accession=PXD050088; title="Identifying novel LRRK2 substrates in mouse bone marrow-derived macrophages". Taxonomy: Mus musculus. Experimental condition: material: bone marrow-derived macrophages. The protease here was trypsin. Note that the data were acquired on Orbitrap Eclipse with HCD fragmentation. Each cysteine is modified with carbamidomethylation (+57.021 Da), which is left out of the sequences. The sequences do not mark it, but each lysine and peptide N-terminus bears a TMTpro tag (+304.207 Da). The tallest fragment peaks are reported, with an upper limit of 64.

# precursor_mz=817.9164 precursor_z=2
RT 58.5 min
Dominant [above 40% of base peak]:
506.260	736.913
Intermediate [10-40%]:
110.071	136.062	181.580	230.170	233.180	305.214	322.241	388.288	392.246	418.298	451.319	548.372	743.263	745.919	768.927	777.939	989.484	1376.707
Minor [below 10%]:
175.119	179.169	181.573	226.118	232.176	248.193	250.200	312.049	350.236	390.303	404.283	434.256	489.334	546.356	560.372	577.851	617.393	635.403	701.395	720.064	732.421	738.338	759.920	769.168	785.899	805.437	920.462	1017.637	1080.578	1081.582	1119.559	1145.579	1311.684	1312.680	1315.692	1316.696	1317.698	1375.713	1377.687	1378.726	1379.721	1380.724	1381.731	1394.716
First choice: LAGSGDDS[Phospho]PK
Match probability: 99%
Chemical formula: C54[13C]14H114N13[15N]4O26P
Mass error: -1.7 ppm
Bonds covered: 7 of 9
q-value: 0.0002
Neutral mass: 1633.818 Da
Order taken from the database: S4-D6
Ions assigned: 768.927 (prec-H3PO4++), 548.372 (y2), 305.214 (cleaved tag), 451.319 (y1), 418.298 (b1), 989.484 (b8-H3PO4), 920.462 (b7), 805.437 (b6), 1119.559 (y9-H3PO4), 489.334 (b2), 390.303 (a1), 617.393 (y3-H3PO4), 732.421 (y4-H3PO4), 546.356 (b3)